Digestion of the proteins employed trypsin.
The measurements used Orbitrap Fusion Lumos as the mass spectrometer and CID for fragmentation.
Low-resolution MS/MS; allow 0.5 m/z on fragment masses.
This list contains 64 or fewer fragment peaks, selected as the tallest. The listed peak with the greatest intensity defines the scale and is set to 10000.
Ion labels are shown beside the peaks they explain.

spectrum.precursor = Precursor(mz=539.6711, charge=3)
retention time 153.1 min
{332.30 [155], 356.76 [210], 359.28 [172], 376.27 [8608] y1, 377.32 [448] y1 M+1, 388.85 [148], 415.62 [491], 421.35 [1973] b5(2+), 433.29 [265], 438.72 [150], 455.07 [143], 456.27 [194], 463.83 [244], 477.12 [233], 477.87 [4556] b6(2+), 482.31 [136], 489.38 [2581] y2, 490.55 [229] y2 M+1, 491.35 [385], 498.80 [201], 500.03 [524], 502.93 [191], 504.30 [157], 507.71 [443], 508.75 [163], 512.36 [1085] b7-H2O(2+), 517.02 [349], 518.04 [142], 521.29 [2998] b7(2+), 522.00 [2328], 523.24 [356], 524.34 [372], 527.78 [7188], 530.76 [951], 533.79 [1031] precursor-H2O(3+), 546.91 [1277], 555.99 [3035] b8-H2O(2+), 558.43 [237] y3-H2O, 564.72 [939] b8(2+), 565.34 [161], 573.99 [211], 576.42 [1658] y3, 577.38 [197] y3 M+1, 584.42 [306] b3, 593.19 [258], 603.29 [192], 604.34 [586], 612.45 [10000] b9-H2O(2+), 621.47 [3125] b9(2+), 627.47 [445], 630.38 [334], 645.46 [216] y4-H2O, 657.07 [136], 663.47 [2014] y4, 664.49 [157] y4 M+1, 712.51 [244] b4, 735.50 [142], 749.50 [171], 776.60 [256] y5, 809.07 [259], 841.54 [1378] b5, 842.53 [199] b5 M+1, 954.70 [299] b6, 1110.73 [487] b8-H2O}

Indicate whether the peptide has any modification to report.
Yes, record a TMT 6/10/11-plex tag on the N-terminus and a TMT 6/10/11-plex tag on K10.

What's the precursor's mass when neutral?
The expression (m/z − 1.00728) × 3 evaluates to 1615.991 Da.

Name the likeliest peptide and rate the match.
* (+229.16)-LIQQELSSLK(+229.16), 99%

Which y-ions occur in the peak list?
y1, y2, y3, y4 and y5.